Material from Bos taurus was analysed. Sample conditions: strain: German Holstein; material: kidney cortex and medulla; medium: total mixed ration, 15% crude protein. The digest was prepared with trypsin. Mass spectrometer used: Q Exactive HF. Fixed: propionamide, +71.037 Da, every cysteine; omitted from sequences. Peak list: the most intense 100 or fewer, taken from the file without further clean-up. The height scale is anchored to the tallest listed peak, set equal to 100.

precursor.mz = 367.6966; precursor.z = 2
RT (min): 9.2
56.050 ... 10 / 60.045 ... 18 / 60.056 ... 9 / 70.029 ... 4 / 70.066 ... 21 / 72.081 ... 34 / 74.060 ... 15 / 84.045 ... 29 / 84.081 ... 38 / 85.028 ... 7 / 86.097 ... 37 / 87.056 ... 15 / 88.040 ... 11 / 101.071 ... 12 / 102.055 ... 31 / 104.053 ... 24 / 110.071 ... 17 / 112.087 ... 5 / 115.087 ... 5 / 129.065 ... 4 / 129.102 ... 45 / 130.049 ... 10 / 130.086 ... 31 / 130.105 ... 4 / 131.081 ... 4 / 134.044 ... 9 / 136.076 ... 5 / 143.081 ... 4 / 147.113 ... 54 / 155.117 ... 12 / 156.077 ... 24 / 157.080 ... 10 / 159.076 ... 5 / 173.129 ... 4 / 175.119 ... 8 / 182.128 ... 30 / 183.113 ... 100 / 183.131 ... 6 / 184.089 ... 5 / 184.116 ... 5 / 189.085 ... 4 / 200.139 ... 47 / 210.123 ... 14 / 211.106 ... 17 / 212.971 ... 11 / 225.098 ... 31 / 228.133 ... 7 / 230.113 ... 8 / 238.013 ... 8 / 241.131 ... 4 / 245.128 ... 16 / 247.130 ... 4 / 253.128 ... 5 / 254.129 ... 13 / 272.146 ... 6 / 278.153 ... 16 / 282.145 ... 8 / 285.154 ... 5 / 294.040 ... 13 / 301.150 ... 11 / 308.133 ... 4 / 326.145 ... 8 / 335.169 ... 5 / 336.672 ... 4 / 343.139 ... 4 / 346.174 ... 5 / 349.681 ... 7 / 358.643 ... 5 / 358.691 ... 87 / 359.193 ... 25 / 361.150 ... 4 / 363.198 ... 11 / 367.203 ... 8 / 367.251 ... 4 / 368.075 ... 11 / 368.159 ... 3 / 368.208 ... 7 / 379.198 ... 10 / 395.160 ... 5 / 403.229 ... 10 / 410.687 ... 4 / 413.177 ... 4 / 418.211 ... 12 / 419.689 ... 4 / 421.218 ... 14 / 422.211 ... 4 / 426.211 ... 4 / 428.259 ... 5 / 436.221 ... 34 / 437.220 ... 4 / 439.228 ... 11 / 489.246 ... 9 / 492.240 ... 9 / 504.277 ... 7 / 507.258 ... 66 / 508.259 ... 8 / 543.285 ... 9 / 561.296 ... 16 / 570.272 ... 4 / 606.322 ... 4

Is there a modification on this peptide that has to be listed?
No, none.

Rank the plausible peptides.
QVAGTMK
Confidence in the match: confident
Other possibilities: none found

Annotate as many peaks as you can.
72.081: immonium V, 74.060: immonium T, 84.045: immonium Q-NH3, 84.081: immonium K-NH3, 101.071: a1, 104.053: immonium M, 129.102: y1-H2O, 130.086: y1-NH3, 130.105: y1-H2O isotope, 147.113: y1, 200.139: a2, 210.123: b2-H2O, 211.106: b2-NH3, 228.133: b2, 230.113: int AGT, 245.128: y5-H2O^2+, 254.129: y5^2+, 278.153: y2, 282.145: b3-NH3, 358.691: p-H2O^2+, 359.193: p-H2O^2+ isotope, 361.150: int AGTM, 379.198: y3, 418.211: y4-H2O, 436.221: y4, 437.220: y4 isotope, 439.228: b5-H2O, 489.246: y5-H2O, 507.258: y5, 508.259: y5 isotope, 570.272: b6-H2O, 606.322: y6

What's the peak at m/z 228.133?
That peak, m/z 228.133, is b2: the first 2 residues (QV), charge 1+.

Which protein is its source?
ATP synthase F(1) complex subunit alpha, mitochondrial (ATP5F1A, P19483), residues 428 to 434.

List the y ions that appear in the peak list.
y1, y2, y3, y4, y5 and y6.